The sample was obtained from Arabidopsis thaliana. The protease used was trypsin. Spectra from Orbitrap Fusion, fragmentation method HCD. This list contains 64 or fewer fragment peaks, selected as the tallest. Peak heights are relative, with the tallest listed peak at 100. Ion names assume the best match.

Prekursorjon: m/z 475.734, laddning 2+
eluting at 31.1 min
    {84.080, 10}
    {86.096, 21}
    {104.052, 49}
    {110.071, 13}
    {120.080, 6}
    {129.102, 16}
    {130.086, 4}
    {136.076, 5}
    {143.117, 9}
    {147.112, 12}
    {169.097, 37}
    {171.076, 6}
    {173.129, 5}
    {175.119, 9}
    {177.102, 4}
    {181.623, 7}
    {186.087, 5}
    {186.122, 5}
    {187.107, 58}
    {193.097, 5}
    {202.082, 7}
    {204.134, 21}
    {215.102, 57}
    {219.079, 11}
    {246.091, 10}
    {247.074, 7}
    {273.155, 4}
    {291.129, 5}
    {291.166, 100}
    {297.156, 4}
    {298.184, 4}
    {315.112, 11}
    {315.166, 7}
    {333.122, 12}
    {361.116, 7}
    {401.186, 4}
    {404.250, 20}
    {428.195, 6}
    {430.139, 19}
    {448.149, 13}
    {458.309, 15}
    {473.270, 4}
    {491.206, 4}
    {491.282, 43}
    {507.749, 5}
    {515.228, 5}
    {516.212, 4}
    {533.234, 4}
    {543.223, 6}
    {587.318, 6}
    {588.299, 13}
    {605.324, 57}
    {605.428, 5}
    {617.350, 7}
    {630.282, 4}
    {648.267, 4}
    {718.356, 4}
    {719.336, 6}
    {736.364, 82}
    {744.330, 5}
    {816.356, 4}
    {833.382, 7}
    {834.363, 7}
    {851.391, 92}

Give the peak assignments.
84.08,imm. K-NH3
86.10,imm. L/I
104.05,imm. M
129.10,y(1)-H2O
130.09,y(1)-NH3
147.11,y(1)
186.12,y(2)-H2O
187.11,a(2)
202.08,internal-NS
204.13,y(2)
215.10,b(2)
219.08,internal-DM-CO
246.09,internal-MN
247.07,internal-DM
273.16,y(3)-H2O
291.17,y(3)
297.16,internal-NSI-H2O
315.11,internal-MNS-H2O
315.17,internal-NSI
333.12,internal-MNS
361.12,internal-DMN
404.25,y(4)
448.15,internal-DMNS
473.27,y(5)-H2O
491.28,y(5)
587.32,y(6)-H2O
588.30,y(6)-NH3
605.32,y(6)
718.36,y(7)-H2O
719.34,y(7)-NH3
736.36,y(7)
833.38,y(8)-H2O
834.36,y(8)-NH3
851.39,y(8)

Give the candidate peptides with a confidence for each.
#1 VDMNSISGK (99%)

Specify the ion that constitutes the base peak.
mz=291.166; ion=y(3); description=the last 3 residues (SGK), charge 1+

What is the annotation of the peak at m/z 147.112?
That's y(1) at m/z 147.112, in other words the last residue (K), charge 1+.

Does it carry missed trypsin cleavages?
No missed sites.